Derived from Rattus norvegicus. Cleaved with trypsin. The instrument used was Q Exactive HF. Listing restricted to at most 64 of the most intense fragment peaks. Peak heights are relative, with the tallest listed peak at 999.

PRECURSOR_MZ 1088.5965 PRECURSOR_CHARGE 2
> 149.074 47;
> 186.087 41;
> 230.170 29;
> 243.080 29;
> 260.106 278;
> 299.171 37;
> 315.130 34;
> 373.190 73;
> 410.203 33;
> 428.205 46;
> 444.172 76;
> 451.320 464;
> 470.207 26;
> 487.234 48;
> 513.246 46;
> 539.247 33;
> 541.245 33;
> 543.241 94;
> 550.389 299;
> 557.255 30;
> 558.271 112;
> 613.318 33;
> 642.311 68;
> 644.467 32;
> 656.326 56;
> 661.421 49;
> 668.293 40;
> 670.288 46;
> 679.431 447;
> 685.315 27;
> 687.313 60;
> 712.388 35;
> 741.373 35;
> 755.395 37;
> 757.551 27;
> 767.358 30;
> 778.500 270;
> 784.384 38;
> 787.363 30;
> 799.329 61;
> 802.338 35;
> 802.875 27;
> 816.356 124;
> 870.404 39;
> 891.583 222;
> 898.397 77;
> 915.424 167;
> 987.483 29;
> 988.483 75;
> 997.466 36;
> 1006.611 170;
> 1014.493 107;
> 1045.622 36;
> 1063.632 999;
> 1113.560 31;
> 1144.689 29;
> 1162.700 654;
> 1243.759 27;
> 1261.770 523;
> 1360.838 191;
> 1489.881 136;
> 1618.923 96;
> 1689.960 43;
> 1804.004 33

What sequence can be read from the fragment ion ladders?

Precursor record: m/z 1088.5965 | charge 2+ | neutral mass 2175.178 Da.

For the y series, read from the C-terminus and start from water plus a proton (19.018):
y1 451.320: +432.302 = K(+304.21)
y2 550.389: +99.069 = V
y3 679.431: +129.042 = E
y4 778.500: +99.069 = V
y5 891.583: +113.083 = L/I
y6 1006.611: +115.028 = D
y7 1063.632: +57.021 = G
y8 1162.700: +99.068 = V
y9 1261.770: +99.070 = V
y10 1360.838: +99.068 = V
y11 1489.881: +129.043 = E
y12 1618.923: +129.042 = E
y13 1689.960: +71.037 = A
y14 1804.004: +114.044 = N
From the final y ion to the whole peptide (MH+): 372.18 = a gap (residues unknown)

The b series is read from the N-terminus and starts from a proton (1.007):
b2 260.106: +259.099 = possibly C(+57.02) + V, or M + Q (order not shown)
b3 373.190: +113.084 = L/I
b4 487.234: +114.044 = N
b5 558.271: +71.037 = A
b6 687.313: +129.042 = E
b7 816.356: +129.043 = E
b8 915.424: +99.068 = V
b9 1014.493: +99.069 = V
b10 1113.560: +99.067 = V

What the steps support is <259.099>LNAEEVVVGDLVEVK(+304.21); they leave the rest open. Read L as L or I.

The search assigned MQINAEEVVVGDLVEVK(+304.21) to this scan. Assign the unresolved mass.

The gap of 259.099 is MQ, calculated 259.099.
The peptide's calculated mass is 2175.178 Da.

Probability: 99%
Peaks accounted for: 186.087 = int NA, 243.080 = b2-NH3, 260.106 = b2, 299.171 = int INA, 315.130 = int NAE, 373.190 = b3, 444.172 = int NAEE, 451.320 = y1, 470.207 = b4-NH3, 487.234 = b4, 541.245 = b5-NH3, 550.389 = y2, 558.271 = b5, 661.421 = y3-H2O, 670.288 = b6-NH3, 679.431 = y3, 687.313 = b6, 778.500 = y4, 799.329 = b7-NH3, 816.356 = b7, 891.583 = y5, 898.397 = b8-NH3, 915.424 = b8, 997.466 = b9-NH3, 1006.611 = y6, 1014.493 = b9, 1045.622 = y7-H2O, 1063.632 = y7, 1113.560 = b10, 1144.689 = y8-H2O, 1162.700 = y8, 1243.759 = y9-H2O, 1261.770 = y9, 1360.838 = y10, 1489.881 = y11, 1618.923 = y12, 1689.960 = y13, 1804.004 = y14